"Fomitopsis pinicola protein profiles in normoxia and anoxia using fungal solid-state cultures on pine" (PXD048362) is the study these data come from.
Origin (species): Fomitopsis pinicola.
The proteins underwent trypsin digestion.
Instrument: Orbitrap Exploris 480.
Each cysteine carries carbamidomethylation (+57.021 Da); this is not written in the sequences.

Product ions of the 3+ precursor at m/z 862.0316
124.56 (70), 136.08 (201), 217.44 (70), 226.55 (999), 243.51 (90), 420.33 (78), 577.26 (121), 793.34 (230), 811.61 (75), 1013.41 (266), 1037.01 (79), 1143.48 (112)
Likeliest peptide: VAYENGINM[Oxidation]FDTAEGYSEGESER
Probability: 60%
Assigned peaks: 136.08 = immonium Y, 577.26 = b5, 793.34 = y7, 1013.41 = y9